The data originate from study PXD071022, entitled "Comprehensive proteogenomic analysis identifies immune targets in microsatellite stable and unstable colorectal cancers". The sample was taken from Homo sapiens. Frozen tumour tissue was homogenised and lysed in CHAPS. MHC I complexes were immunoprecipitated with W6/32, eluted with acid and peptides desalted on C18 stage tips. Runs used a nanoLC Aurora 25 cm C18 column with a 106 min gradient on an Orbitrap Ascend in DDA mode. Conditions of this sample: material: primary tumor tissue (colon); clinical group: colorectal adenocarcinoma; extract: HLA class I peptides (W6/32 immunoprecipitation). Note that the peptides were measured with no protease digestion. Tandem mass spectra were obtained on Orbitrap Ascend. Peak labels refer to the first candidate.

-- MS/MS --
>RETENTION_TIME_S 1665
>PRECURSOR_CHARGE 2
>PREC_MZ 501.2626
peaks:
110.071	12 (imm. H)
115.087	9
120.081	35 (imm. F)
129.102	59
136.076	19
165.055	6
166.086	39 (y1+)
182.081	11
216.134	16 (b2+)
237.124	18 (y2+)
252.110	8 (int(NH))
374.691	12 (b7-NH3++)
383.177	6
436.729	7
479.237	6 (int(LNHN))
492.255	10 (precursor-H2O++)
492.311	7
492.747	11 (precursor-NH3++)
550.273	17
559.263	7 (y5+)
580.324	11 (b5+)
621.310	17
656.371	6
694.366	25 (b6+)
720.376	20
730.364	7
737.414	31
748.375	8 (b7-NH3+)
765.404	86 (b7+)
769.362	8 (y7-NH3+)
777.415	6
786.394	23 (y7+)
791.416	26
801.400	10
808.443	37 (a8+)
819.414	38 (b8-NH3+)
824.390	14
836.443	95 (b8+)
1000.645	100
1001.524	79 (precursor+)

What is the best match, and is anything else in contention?
1. SKLNHNAAF	0.99

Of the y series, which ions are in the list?
y1, y2, y5 and y7.

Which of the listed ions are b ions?
b2, b5, b6, b7 and b8.